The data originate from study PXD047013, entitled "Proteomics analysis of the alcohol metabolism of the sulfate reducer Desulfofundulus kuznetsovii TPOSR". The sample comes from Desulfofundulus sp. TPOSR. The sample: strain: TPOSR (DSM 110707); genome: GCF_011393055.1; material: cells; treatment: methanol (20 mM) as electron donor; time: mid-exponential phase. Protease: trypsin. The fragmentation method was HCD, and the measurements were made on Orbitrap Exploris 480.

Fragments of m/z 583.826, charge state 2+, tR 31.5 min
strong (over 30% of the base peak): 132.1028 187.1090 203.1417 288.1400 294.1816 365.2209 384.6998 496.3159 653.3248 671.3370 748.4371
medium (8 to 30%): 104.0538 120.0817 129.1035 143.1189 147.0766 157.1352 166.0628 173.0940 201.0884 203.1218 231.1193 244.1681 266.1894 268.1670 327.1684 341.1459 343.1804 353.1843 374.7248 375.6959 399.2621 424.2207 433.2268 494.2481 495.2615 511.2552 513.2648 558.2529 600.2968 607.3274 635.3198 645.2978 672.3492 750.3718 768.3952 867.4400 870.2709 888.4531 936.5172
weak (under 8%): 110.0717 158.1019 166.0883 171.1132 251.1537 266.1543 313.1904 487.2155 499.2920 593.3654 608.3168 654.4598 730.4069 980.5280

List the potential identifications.
EALGAASAPPVAL
P(correct): 0.99

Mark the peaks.
132.1028: y1, 173.0940: a2, 201.0884: b2, 203.1417: y2, 268.1670: int. PVA, 294.1816: int. PPV, 313.1904: int. ALGA, 327.1684: int. ASAP, 353.1843: b4-H2O, 365.2209: int. APPV, 399.2621: y4, 424.2207: b5-H2O, 495.2615: b6-H2O, 496.3159: y5, 513.2648: b6, 600.2968: b7, 653.3248: b8-H2O, 671.3370: b8, 750.3718: b9-H2O, 768.3952: b9

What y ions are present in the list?
y1, y2, y4 and y5.